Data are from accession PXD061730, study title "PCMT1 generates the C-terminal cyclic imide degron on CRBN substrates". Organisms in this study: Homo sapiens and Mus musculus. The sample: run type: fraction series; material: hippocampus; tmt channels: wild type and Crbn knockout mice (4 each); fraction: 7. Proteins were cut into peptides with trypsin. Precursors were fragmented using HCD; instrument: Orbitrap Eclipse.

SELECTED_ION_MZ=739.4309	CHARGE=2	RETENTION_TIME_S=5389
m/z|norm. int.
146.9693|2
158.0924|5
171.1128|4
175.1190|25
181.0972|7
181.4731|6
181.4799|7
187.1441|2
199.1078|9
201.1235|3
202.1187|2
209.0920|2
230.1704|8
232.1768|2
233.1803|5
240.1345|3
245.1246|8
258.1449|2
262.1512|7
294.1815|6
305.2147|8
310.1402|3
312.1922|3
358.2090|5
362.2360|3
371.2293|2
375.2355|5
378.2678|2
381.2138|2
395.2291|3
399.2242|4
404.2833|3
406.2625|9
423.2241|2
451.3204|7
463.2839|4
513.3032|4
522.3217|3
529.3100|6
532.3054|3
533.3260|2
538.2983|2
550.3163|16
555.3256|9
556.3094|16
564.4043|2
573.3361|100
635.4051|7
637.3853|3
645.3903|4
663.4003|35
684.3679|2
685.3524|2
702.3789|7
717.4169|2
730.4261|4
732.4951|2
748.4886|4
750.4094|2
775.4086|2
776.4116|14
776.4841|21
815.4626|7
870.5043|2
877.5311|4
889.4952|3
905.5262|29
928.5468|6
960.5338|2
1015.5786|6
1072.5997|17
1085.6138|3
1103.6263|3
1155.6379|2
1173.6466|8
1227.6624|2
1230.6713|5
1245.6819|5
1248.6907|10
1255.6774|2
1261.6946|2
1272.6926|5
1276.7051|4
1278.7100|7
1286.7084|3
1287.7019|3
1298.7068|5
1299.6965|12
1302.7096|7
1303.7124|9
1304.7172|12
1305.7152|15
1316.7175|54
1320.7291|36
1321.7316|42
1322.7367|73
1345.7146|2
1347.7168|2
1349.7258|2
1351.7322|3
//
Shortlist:
  [TMTpro]-TGSLIEPTISR | secure, 99%
Molecular formula: C58[13C]7H113N15[15N]2O21
Calculated mass: 1476.8472 Da
Precursor error: -0.0 ppm
Share of listed intensity explained: 49%
Bonds covered: 9 of 10
Measured neutral mass: 1476.847 Da
Order taken from the database: P7-T8
Assignments:
175.1190 → y1
262.1512 → y2
375.2355 → y3
573.3361 → y5
702.3789 → y6
815.4626 → y7
928.5468 → y8
1015.5786 → y9
1072.5997 → y10
406.2625 → b1
463.2839 → b2
550.3163 → b3
663.4003 → b4
776.4841 → b5
905.5262 → b6
1103.6263 → b8
158.0924 → y1-NH3
245.1246 → y2-NH3
358.2090 → y3-NH3
555.3256 → y5-H2O
556.3094 → y5-NH3
684.3679 → y6-H2O
685.3524 → y6-NH3
532.3054 → b3-H2O
645.3903 → b4-H2O
1085.6138 → b8-H2O
378.2678 → a1
522.3217 → a3
635.4051 → a4
748.4886 → a5
877.5311 → a6
730.4261 → parent-H2O^2
171.1128 → int. PT-CO
181.0972 → int. PT-H2O
199.1078 → int. PT
201.1235 → int. SL
240.1345 → int. GSL-H2O
258.1449 → int. GSL
294.1815 → int. PTI-H2O
312.1922 → int. PTI
371.2293 → int. GSLI
399.2242 → int. PTIS
305.2147 → tag ion
Apparently also in the isolation window: [TMTpro]-VEQDLAM[Oxidation]GTDAEGEK[TMTpro] (3+, m/z 739.71): y1 451.3204, b2 533.3260, y3 637.3853, b4 776.4116, b5 889.4952, b6 960.5338